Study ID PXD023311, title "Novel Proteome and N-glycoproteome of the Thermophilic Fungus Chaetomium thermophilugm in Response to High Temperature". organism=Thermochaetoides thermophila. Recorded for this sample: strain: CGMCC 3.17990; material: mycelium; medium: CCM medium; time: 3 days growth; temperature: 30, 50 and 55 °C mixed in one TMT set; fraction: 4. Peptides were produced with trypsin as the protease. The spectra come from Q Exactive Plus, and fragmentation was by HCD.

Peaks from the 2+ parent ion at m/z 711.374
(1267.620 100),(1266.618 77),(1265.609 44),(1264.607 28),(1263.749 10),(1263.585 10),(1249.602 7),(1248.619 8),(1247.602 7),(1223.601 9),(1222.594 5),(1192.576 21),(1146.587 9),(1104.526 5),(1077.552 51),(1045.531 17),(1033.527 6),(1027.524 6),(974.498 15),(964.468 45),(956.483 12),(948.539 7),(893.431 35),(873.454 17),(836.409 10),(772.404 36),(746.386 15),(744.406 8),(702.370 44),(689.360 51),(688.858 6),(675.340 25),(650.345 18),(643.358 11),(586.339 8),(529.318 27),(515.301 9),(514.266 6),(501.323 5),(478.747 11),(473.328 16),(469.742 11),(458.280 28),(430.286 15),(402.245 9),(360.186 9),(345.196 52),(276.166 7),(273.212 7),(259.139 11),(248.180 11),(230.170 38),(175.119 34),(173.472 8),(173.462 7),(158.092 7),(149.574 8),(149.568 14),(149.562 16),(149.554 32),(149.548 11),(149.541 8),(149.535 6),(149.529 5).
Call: (tmt)-DLAGGETTATTR (prob. 0.99)
PTMs: a TMT 6/10/11-plex tag on the N-terminus; Elemental formula: C55[13C]4H101N16[15N]O23; Cleavages seen: 11 of 11; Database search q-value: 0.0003; Source protein: Calcium-dependent cysteine-type endopeptidase-like protein (CTHT_0052240, G0SDL8); Position in protein: 91-102; Taxon: Chaetomium thermophilum; Neutral mass: 1420.733 Da
Assignments: 175.119 (y1 +R), 276.166 (y2 +T), 650.345 (y6), 836.409 (y8 +GE), 893.431 (y9 +G), 964.468 (y10 +A), 1077.552 (y11 +L), 345.196 (b1 +(tmt)-D), 458.280 (b2 +L), 529.318 (b3 +A), 586.339 (b4 +G), 643.358 (b5 +G), 772.404 (b6 +E), 873.454 (b7 +T), 974.498 (b8 +T), 1045.531 (b9 +A), 1146.587 (b10 +T), 158.092 (y1-NH3), 259.139 (y2-NH3), 360.186 (y3-NH3), 956.483 (b8-H2O), 1027.524 (b9-H2O), 430.286 (a2), 501.323 (a3), 744.406 (a6), 702.370 (prec-H2O++), 230.170 (intact tag)